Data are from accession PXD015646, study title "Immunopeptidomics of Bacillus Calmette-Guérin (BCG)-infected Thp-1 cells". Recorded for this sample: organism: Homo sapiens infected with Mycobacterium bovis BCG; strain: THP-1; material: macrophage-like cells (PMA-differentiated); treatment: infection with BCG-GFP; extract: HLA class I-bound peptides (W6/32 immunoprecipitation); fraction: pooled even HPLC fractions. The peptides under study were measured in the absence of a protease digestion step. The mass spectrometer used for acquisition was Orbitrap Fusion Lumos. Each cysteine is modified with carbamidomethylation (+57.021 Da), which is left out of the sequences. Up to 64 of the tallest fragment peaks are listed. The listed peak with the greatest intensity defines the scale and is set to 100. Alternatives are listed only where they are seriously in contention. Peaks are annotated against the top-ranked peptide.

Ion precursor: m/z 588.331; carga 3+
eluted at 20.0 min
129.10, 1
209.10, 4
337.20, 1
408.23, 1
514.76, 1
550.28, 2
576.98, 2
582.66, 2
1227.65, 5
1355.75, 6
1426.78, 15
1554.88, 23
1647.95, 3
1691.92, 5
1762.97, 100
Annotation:
  514.76 y11^2
  550.28 y12^2 +A
  1227.65 y13 +K
  1355.75 y14 +K
  1426.78 y15 +A
  1554.88 y16 +K
  1691.92 y17 +H
  209.10 b2 +AH
  337.20 b3 +K
  408.23 b4 +A
  582.66 precursor-17^3
  1762.97 precursor
Ranked matches:
1) AHKAKKAAPGAAGSRRAD (confidence 0.90)
PTMs: none | Bond coverage: 7 of 17 | Neutral mass: 1761.971 Da | Order not shown by the fragments: A8-D18